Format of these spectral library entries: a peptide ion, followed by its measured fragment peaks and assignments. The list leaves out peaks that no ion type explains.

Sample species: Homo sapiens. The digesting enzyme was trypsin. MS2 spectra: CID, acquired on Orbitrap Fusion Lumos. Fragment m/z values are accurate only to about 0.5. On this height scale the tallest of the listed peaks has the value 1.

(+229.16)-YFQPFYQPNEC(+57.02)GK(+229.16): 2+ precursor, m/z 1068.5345
365.23;0.04 <a1>
376.36;0.03 <y1>
393.28;0.11 <b1>
433.35;0.05 <y2>
512.41;0.04 <a2>
540.37;0.18 <b2>
593.31;0.07 <y3>
640.52;0.10 <a3>
668.44;0.52 <b3>
704.35;0.03 <y4-H2O>
722.51;0.04 <y4>
789.98;0.03 <y11-H2O++>
836.43;0.05 <y5>
884.49;0.04 <a5>
912.57;0.14 <b5>
933.60;0.72 <y6>
934.56;0.05 <y6 isotope>
1043.65;0.04 <y7-H2O>
1044.54;0.19 <y7-NH3>
1047.61;0.11 <a6>
1075.55;0.08 <b6>
1175.73;0.04 <a7>
1203.71;0.43 <b7>
1204.76;0.05 <b7 isotope>
1224.66;0.13 <y8>
1225.49;0.04 <y8 isotope>
1371.82;0.08 <y9>
1414.74;0.05 <b9>
1451.71;0.05 <y10-NH3>
1468.79;1.00 <y10>
1469.74;0.07 <y10 isotope>
1543.85;0.08 <b10>
1578.83;0.05 <y11-H2O>
1579.81;0.11 <y11-NH3>
1596.81;0.04 <y11>
1743.89;0.13 <y12>
Confidence: almost certain

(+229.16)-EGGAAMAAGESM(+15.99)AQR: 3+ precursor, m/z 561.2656
175.17;0.08 <y1>
303.24;0.14 <y2>
373.98;0.41 <b6++>
397.76;0.08 <y7++>
409.22;1.00 <b7++>
433.27;0.16 <y8++>
444.79;0.90 <b8++>
468.85;0.10 <y9++>
473.33;0.36 <b3 or b9++>
504.27;0.03 <y4-NH3>
521.31;0.14 <y4>
534.21;0.04 <y10++>
537.90;0.23 <b10++>
572.35;0.03 <b11-H2O++>
581.36;0.12 <b11++>
591.34;0.03 <y5-NH3>
608.38;0.31 <y5>
615.37;0.19 <b5>
645.88;0.29 <b12-H2O++>
654.87;0.09 <b12++>
690.44;0.35 <b13++>
737.40;0.16 <y6>
745.53;0.06 <b14-H2O++>
746.45;0.24 <b6>
754.47;0.24 <b14++>
776.42;0.08 <y7-H2O>
794.45;0.65 <y7>
795.37;0.04 <y7 isotope>
817.50;0.26 <b7>
818.42;0.03 <b7 isotope>
865.44;0.17 <y8>
888.50;0.19 <b8>
936.47;0.04 <y9>
945.50;0.04 <b9>
1074.61;0.10 <b10>
Confidence: almost certain

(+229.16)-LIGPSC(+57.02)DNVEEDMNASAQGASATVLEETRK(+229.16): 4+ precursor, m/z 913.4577
343.37;0.12 <b1>
456.37;0.24 <b2>
457.42;0.08 <b2 isotope>
638.53;0.10 <y9++>
717.63;0.16 <y11++>
746.42;0.60 <y12++>
810.28;0.63 <y13++>
845.85;0.48 <y14++ or b13++>
889.36;1.00 <y15++>
891.57;0.08 <y5>
924.88;0.20 <y16++>
938.33;0.97 <b15++>
981.87;0.52 <y17++ or b16++>
1086.63;0.08 <b8 or y7-NH3>
1104.80;0.26 <y19++>
1185.68;0.22 <b9>
1233.97;0.22 <y21++>
1314.81;0.09 <b10>
Confidence: almost certain